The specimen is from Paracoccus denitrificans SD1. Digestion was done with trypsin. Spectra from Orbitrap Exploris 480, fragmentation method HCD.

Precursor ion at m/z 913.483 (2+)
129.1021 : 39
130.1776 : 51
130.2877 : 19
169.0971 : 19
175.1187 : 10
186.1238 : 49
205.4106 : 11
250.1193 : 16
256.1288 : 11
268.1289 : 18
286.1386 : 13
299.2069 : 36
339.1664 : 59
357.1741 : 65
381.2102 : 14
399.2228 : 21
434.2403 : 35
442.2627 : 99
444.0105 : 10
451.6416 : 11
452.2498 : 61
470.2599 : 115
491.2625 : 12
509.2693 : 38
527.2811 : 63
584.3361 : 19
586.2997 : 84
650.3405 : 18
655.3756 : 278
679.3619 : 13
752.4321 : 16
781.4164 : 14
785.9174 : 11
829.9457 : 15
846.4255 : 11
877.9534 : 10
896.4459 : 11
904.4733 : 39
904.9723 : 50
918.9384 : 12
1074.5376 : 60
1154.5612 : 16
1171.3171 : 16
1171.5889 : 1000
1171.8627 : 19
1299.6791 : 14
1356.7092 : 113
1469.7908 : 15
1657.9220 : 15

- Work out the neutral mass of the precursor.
  1824.951 Da [(m/z − 1.00728) × 2].

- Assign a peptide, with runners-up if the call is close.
  APSTLGKPPMSAAQVSQR
Estimated probability: 99%
Not ruled out: -

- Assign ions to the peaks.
  175.1187 [y1], 1074.5376 [y10], 1171.5889 [y11], 586.2997 [y11++], 1299.6791 [y12], 650.3405 [y12++], 1356.7092 [y13], 1469.7908 [y14], 785.9174 [y15++], 877.9534 [y17++], 169.0971 [b2], 256.1288 [b3], 357.1741 [b4], 470.2599 [b5], 527.2811 [b6], 655.3756 [b7], 752.4321 [b8], 1154.5612 [y11-NH3], 339.1664 [b4-H2O], 452.2498 [b5-H2O], 509.2693 [b6-H2O], 442.2627 [a5], 904.4733 [precursor-H2O++], 904.9723 [precursor-NH3++], 186.1238 [internal-GK], 268.1289 [internal-PST-H2O], 286.1386 [internal-PST], 299.2069 [internal-LGK], 399.2228 [internal-PSTL], 584.3361 [internal-PSTLGK]

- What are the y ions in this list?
  y1, y10, y11, y12, y13, y14, y15 and y17.

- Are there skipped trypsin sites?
  None present.

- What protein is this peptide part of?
  DUF1190 domain-containing protein (Pden_1246, A1B1F7), residues 170 to 187.

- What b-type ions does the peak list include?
  b2, b3, b4, b5, b6, b7 and b8.